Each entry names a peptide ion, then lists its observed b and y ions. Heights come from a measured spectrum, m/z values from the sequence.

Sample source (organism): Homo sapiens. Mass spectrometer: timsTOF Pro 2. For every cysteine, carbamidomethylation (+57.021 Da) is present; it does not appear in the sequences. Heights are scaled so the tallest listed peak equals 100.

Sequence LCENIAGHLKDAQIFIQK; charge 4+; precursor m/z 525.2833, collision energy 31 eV
388.26 49 y3
403.16 36 b3
517.21 49 b4
535.32 70 y4
545.82 71 y9++
630.29 37 b5
648.41 44 y5
670.89 69 y11++
699.40 70 y12++
725.86 70 b13++
734.92 52 y13++
776.47 44 y6
791.46 62 y14++
847.50 45 y7
848.48 100 y15++
855.94 61 b15++
962.53 50 y8
1090.63 35 y9

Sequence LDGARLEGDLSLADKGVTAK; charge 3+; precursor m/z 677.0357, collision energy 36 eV
319.20 69 y3
359.71 91 y7++
378.21 63 b7++
451.77 100 y9++
464.23 89 b9++
475.29 43 y5
495.28 51 y10++
520.77 31 b10++
551.83 43 y11++
564.29 68 b11++
603.38 42 y6
620.83 38 b12++
626.36 29 b6
656.35 22 b13++
718.41 62 y7
755.40 28 b7
789.45 55 y8
812.43 29 b8
900.99 50 y18++
902.53 59 y9
927.45 61 b9
942.00 37 b19++
958.51 55 y19++
989.56 46 y10
1040.54 33 b10
1127.57 19 b11
1240.65 17 b12
1311.69 26 b13

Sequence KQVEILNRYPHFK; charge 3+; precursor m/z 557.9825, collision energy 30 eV
294.18 36 y2
431.24 8 y3
491.30 43 b8++
528.29 100 y4
537.80 48 y8++
572.83 32 b9++
594.34 40 y9++
598.36 27 b5
621.35 45 b10++
658.86 46 y10++
689.88 67 b11++
691.36 20 y5
708.39 57 y11++
763.42 62 b12++
772.42 61 y12++
981.58 22 b8
1074.58 20 y8
1187.67 25 y9
1415.78 10 y11

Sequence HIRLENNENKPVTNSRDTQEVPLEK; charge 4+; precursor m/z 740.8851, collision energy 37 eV
251.15 37 b2
276.16 58 y2
486.29 100 y4
624.83 74 b10++
649.38 31 b5
708.36 74 y12++
763.42 30 b6
808.42 69 y14++
856.94 51 y15++
1006.51 49 b8
1156.58 20 y20++

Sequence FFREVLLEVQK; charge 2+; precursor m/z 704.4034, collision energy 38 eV
275.17 51 y2
374.24 26 y3
451.25 23 b3
503.28 31 y4
580.29 26 b4
616.37 17 y5
679.36 20 b5
729.45 22 y6
792.44 100 b6
828.52 21 y7
905.52 17 b7
957.56 21 y8
1034.57 55 b8
1133.64 21 b9
1261.69 31 b10

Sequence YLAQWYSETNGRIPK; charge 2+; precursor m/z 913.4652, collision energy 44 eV
244.17 75 y2
513.35 69 y4
662.33 100 b5
785.46 85 y7
914.51 99 y8
1001.54 60 y9
1164.60 26 y10

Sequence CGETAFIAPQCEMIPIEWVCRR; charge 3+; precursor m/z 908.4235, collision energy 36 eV
347.10 45 b3
448.15 47 b4
519.19 45 b5
666.26 100 b6
680.35 36 y10++
776.40 19 y5
779.34 41 b7
824.89 28 y12++
850.38 42 b8
937.45 27 y14++
972.97 51 y15++
1029.51 31 y16++
1103.04 50 y17++
1138.56 32 y18++
1189.08 77 y19++
1253.61 17 y20++
1282.12 30 y21++

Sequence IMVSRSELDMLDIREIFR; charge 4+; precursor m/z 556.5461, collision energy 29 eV
245.13 49 b2
417.25 100 y6++
531.31 76 y8++
596.83 86 y9++
654.34 84 y10++
710.88 72 y11++
818.92 73 y13++

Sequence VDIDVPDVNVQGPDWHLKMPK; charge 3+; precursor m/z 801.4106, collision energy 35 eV
375.21 53 y3
443.21 54 b4
542.28 74 b5
775.40 43 y13++
824.94 71 y14++
930.97 100 y16++
939.52 19 y7
980.51 73 y17++
1038.02 66 y18++
1094.56 78 y19++
1208.62 35 y10

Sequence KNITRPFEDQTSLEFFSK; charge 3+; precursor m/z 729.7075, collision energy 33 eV
381.21 69 y3
479.75 54 y8++
601.29 73 y10++
615.32 75 b10++
657.32 56 y5
709.36 84 b12++
787.87 57 y13++
830.42 50 b14++
857.44 63 y7
865.92 100 y14++
903.95 76 b15++
958.49 44 y8
972.99 86 y16++
977.49 76 b16++
1030.01 52 y17++
1101.57 8 b9
1201.57 30 y10